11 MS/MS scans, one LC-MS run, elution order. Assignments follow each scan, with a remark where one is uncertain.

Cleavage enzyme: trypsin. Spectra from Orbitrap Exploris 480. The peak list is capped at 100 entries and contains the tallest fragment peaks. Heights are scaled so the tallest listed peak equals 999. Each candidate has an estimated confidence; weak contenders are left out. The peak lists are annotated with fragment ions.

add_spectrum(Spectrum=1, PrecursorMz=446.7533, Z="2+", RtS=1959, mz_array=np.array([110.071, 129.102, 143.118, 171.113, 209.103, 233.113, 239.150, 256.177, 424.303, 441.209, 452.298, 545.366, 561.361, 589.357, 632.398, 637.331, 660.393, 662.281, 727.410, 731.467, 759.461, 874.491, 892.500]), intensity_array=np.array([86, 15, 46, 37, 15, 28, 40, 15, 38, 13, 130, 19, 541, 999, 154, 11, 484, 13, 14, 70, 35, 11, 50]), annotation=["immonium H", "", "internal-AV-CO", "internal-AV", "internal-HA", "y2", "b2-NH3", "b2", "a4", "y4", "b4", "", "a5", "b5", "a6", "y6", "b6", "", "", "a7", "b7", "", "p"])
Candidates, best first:
  VRPVHAVD	confident
Calculated mass: 891.4926 Da; Precursor mass error: -0.7 ppm; Matched intensity: 97%

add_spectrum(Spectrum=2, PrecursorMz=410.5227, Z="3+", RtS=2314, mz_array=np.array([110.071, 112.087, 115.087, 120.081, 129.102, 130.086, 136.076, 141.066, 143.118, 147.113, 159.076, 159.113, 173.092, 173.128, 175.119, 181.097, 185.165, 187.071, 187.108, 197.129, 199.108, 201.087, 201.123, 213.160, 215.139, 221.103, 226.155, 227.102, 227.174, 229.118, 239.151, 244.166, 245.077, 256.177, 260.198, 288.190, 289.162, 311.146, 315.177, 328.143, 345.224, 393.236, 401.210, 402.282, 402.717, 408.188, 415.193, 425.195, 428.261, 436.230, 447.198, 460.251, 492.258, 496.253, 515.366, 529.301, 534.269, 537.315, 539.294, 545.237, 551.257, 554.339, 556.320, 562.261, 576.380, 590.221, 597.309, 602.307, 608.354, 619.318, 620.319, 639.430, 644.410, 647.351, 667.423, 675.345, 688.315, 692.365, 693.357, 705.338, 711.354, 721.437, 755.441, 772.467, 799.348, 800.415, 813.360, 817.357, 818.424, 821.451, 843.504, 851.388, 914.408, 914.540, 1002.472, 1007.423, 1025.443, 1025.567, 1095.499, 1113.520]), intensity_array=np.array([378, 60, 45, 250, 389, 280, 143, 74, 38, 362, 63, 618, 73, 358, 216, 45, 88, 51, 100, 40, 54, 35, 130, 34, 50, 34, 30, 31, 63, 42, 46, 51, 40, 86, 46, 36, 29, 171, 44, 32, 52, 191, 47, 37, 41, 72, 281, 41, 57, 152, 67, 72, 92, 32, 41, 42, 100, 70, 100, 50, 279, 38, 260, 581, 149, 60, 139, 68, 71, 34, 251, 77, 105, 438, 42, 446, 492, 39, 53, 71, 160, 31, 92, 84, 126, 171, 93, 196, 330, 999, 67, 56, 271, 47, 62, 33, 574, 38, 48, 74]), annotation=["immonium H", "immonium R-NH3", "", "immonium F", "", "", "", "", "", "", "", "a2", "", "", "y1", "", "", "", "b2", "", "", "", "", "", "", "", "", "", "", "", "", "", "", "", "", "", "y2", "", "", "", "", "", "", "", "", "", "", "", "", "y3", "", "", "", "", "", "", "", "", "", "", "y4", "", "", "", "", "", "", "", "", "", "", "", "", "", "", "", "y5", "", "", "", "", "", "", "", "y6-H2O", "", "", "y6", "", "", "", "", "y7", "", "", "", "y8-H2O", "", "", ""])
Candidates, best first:
  SVEPEHDFNR	confident
Calculated mass: 1228.5473 Da; Precursor mass error: -0.8 ppm; Matched intensity: 27%

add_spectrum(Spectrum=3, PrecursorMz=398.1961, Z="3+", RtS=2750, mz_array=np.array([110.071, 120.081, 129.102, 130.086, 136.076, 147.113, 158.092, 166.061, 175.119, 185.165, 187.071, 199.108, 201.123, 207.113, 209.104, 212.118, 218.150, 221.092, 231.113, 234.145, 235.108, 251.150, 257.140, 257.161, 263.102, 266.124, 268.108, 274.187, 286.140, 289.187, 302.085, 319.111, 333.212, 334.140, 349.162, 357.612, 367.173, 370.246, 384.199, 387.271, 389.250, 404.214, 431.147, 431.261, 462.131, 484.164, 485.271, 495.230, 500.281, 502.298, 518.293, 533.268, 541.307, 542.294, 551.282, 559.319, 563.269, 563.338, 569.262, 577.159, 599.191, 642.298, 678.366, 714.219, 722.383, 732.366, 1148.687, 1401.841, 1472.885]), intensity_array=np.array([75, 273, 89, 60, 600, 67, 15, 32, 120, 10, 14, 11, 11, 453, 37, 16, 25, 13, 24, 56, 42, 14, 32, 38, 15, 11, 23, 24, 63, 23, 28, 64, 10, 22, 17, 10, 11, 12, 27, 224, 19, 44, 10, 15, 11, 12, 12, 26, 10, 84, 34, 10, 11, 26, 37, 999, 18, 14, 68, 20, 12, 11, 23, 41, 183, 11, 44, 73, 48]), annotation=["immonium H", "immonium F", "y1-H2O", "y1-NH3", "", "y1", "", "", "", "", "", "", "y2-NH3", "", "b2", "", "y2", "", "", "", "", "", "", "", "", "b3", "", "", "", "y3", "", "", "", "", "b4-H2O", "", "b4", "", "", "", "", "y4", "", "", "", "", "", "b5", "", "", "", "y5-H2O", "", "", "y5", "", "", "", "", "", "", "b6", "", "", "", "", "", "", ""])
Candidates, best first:
  AHGTQFFDAAK	confident
Calculated mass: 1191.5673 Da; Precursor mass error: -0.7 ppm; Matched intensity: 18%

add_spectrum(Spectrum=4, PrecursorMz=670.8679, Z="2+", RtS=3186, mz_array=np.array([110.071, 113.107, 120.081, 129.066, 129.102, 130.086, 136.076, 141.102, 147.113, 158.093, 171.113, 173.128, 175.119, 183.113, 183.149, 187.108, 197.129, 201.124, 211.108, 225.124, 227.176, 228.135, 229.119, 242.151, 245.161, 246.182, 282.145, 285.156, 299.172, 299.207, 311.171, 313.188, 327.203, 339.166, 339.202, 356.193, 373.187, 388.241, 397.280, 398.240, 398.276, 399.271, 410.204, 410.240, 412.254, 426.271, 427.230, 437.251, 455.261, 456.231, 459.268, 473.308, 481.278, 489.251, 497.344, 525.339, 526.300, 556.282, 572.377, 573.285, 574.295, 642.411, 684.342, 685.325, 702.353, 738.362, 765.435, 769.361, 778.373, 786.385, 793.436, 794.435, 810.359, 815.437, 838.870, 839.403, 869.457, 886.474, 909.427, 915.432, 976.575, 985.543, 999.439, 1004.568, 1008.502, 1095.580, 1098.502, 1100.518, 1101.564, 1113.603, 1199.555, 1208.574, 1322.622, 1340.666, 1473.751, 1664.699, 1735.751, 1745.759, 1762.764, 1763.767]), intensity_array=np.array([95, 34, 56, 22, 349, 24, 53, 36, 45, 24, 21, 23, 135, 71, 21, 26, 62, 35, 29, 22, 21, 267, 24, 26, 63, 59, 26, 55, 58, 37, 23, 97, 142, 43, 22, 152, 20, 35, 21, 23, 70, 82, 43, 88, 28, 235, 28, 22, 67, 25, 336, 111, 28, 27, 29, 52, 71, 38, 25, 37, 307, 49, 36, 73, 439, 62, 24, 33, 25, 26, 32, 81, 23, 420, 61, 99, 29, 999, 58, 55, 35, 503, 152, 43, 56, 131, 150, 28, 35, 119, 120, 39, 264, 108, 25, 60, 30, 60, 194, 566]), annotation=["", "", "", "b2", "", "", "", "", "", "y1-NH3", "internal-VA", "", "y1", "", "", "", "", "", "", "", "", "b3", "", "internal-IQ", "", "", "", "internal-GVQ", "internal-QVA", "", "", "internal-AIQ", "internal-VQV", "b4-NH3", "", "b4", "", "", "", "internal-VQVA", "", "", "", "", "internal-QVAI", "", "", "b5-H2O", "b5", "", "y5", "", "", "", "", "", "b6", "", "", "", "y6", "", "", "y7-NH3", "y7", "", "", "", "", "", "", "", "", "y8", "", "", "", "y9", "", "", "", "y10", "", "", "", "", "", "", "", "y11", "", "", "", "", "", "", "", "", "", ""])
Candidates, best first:
  AGVQVAIQN[Deamidated]GGGLR	confident
Calculated mass: 1339.7208 Da; Precursor mass error: +0.3 ppm; Matched intensity: 47%

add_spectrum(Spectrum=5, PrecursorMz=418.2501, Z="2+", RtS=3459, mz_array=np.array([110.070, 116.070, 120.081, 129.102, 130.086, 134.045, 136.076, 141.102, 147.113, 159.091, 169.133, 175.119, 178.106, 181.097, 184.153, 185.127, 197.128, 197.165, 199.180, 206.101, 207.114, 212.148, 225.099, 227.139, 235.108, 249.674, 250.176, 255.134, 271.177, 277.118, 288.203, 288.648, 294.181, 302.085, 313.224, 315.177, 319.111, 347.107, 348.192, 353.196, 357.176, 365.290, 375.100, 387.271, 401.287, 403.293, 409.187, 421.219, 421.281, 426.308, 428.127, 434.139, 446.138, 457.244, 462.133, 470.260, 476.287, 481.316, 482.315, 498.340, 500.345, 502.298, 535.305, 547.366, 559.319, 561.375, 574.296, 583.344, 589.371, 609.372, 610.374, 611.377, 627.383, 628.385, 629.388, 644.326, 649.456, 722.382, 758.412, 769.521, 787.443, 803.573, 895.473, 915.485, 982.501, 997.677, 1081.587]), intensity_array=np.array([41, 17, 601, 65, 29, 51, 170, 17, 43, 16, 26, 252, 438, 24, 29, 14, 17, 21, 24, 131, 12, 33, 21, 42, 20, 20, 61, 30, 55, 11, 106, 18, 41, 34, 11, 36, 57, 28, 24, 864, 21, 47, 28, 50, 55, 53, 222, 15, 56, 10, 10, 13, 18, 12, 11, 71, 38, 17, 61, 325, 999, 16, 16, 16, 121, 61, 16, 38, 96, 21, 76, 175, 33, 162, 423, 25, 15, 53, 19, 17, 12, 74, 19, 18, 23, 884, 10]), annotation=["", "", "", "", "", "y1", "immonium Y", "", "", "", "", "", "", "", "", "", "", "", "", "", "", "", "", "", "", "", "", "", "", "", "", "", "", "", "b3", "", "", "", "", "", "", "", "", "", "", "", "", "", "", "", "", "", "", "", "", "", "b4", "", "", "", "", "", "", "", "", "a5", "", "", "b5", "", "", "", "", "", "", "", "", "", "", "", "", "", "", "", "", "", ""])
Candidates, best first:
  KLAYLID	unlikely

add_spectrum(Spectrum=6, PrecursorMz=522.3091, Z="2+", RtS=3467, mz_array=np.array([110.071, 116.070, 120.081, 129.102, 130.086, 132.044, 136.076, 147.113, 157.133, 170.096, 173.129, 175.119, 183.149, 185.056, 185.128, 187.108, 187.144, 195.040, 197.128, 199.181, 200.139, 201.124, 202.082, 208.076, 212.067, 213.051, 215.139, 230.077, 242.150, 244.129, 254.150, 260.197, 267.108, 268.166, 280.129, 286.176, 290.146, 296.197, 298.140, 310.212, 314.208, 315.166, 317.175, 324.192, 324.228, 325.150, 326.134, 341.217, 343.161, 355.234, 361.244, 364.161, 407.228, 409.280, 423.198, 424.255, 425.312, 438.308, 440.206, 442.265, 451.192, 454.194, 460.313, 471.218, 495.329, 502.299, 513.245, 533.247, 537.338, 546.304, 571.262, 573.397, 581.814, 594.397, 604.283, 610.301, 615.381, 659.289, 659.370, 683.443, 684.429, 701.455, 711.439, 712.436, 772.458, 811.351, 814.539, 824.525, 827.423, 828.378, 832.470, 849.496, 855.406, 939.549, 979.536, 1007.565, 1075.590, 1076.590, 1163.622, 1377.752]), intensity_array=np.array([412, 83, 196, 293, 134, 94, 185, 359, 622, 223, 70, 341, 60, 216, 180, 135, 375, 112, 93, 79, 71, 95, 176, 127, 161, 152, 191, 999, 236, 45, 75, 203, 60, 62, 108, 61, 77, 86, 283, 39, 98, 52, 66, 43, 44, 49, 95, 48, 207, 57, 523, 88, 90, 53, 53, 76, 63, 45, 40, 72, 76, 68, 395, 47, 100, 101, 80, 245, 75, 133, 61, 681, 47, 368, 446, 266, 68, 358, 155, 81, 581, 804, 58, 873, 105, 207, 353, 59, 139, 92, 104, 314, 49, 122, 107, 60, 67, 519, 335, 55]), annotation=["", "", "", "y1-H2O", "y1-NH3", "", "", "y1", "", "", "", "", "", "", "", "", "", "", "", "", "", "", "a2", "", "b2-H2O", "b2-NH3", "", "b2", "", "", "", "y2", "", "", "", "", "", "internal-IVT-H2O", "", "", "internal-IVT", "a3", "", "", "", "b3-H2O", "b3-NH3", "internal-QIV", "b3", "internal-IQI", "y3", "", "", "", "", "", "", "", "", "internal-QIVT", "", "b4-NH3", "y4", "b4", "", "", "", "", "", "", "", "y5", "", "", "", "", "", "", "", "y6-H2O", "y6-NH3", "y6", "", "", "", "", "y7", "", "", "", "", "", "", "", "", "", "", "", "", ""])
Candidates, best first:
  DNIQIVTLK	confident
Calculated mass: 1042.6023 Da; Precursor mass error: +1.3 ppm; Matched intensity: 37%

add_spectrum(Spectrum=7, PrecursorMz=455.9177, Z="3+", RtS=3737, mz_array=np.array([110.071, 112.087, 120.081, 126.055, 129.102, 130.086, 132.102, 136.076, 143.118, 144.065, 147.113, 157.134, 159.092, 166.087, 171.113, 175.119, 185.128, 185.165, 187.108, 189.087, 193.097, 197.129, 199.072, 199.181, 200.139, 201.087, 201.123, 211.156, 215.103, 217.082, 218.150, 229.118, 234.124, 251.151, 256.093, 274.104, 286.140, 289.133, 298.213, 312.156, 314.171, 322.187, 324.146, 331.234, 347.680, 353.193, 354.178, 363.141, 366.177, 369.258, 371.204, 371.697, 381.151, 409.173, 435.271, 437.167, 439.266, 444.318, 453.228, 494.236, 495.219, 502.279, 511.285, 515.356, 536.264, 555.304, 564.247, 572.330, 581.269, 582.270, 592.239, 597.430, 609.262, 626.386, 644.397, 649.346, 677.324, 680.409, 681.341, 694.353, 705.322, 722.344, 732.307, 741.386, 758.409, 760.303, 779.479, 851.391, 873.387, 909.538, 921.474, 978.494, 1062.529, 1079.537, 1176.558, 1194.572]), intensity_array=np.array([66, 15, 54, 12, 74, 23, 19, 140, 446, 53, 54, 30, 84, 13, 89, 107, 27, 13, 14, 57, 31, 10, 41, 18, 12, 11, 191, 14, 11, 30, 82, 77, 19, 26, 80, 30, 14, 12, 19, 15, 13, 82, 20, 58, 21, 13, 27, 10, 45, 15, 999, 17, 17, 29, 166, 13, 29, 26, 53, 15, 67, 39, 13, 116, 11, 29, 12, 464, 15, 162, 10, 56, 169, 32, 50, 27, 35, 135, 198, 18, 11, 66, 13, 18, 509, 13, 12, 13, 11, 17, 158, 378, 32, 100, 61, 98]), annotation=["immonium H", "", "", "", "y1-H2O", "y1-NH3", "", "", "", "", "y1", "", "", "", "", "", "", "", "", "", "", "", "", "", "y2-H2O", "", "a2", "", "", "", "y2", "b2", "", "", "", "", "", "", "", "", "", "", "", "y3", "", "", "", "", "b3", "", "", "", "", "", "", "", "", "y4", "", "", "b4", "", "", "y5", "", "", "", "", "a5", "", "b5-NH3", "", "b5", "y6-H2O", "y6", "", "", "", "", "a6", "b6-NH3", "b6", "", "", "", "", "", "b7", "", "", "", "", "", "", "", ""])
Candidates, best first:
  DIHENLEALIAK	possible
  DIHENLEALLAK	possible
Mass alone cannot separate the I and L versions.

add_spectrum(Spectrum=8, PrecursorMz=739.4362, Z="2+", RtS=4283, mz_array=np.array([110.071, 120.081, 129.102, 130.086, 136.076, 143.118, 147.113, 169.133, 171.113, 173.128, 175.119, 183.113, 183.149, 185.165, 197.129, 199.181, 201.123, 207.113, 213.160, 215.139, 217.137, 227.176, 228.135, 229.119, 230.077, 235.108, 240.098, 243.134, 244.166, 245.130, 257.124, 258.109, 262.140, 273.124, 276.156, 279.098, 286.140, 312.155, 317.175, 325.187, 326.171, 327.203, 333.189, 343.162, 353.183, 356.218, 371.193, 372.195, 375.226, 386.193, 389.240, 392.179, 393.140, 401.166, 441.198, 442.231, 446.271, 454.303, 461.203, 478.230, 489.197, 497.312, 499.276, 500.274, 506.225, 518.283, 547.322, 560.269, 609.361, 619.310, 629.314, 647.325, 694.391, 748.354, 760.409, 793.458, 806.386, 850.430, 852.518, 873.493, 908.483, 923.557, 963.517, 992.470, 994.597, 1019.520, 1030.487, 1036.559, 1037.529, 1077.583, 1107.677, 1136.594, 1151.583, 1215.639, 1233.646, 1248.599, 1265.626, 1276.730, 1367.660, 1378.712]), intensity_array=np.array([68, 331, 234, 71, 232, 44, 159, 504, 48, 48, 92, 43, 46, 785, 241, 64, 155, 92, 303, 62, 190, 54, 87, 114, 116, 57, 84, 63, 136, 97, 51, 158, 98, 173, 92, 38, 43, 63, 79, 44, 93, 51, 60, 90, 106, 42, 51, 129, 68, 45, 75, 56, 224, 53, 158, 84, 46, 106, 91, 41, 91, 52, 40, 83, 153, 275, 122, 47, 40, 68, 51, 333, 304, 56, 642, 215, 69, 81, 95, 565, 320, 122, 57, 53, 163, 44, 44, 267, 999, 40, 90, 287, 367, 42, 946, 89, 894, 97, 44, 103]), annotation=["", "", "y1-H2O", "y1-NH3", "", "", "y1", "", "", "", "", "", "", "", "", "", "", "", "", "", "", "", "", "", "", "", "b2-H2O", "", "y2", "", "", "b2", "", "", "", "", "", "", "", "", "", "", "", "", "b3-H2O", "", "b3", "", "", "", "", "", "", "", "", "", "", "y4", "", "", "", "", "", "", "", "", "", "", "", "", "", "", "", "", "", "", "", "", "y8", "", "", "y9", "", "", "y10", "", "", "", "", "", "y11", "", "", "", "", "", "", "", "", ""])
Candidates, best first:
  EQLLAAGLLDPIPK	probable
Calculated mass: 1476.8552 Da; Precursor mass error: +1.8 ppm; Matched intensity: 10%

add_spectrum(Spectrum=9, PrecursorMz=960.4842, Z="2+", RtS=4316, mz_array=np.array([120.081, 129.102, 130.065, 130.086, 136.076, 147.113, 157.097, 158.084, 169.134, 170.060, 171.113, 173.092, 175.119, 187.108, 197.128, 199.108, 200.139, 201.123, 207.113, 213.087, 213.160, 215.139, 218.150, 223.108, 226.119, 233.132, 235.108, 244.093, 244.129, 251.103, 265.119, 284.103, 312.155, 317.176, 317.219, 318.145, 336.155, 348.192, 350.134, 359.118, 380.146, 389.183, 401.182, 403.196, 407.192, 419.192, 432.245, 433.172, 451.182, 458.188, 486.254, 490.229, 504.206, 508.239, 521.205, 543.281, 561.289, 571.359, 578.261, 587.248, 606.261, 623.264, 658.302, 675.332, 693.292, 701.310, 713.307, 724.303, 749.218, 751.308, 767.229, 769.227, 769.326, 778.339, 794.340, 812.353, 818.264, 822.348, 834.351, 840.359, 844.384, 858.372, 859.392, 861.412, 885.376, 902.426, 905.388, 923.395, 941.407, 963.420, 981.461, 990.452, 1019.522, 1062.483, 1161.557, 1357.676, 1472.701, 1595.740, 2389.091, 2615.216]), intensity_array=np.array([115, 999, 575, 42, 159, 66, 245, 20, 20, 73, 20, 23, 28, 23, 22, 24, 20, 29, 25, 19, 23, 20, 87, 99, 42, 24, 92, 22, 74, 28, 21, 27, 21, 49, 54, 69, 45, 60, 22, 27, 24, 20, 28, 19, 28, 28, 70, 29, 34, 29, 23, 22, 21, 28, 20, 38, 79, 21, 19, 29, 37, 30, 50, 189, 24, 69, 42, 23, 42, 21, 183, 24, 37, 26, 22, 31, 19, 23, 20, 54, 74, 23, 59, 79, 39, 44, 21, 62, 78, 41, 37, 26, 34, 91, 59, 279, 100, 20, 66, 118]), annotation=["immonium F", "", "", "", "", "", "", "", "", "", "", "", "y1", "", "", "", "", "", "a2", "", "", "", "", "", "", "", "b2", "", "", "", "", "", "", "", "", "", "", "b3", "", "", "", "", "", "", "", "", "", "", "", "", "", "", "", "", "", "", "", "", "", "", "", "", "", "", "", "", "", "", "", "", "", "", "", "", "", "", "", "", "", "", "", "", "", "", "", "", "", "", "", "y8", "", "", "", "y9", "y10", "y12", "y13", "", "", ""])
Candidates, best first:
  SFIVDPVVVDEMQDVAR selected as M+1	probable
Calculated mass: 1917.9506 Da; Matched intensity: 14%

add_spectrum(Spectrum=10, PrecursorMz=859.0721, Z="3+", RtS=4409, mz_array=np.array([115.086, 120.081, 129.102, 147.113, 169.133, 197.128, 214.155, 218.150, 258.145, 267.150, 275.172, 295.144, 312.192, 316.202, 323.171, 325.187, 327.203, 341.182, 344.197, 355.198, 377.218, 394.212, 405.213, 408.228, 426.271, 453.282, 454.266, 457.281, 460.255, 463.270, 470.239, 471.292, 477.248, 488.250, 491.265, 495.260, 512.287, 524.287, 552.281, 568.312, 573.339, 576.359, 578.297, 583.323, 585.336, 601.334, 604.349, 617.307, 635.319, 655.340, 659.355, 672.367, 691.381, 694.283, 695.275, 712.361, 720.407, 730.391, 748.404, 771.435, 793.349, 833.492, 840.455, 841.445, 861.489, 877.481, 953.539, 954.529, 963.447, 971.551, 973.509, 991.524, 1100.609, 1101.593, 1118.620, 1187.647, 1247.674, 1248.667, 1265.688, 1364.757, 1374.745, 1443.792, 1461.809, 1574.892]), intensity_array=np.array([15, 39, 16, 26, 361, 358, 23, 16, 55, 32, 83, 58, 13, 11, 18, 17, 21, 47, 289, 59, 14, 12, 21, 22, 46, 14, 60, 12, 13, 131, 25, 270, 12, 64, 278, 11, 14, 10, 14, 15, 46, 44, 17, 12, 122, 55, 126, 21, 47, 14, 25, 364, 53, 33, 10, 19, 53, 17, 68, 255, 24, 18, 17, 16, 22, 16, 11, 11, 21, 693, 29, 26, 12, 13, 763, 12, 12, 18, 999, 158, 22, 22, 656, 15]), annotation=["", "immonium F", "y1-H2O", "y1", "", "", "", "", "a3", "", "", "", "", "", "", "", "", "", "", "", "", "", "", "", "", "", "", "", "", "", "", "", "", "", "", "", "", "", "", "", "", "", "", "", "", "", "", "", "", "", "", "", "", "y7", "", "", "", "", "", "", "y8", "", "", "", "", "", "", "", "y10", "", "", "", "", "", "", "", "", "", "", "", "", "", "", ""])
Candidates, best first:
  AVDGISFDIYPGETFGLVGESGC[Carbamidomethyl]GK	possible

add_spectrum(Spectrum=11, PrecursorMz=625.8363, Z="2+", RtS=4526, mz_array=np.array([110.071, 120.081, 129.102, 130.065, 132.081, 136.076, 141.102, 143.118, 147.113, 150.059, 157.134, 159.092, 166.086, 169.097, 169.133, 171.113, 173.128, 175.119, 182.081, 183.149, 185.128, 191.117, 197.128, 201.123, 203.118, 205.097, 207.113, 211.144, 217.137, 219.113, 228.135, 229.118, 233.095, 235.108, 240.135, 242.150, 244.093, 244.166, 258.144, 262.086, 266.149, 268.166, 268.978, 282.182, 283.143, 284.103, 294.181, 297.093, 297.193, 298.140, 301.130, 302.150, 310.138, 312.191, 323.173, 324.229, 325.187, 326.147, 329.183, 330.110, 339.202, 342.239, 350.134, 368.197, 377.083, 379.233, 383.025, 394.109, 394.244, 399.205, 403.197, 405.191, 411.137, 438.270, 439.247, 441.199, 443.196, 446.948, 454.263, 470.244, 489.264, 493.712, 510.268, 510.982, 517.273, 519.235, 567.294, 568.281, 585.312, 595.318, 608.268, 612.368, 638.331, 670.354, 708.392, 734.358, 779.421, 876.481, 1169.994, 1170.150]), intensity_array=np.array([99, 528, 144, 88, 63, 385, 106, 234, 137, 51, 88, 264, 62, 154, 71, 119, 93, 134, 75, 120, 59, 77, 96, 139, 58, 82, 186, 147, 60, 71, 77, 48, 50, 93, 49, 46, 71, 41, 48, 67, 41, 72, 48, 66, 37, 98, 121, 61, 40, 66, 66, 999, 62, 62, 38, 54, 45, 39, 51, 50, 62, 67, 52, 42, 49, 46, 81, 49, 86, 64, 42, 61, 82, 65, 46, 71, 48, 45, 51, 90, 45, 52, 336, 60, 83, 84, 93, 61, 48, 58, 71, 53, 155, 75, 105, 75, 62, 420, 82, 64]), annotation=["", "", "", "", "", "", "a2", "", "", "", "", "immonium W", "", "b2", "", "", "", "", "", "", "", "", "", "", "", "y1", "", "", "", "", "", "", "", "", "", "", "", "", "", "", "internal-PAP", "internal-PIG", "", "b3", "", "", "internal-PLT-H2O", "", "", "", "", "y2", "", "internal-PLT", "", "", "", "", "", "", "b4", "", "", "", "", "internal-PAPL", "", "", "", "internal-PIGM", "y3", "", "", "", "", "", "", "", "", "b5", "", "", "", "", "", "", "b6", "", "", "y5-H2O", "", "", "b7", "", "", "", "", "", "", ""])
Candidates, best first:
  APIGMPAPLTPW	confident
Calculated mass: 1249.6529 Da; Precursor mass error: +4.1 ppm; Matched intensity: 26%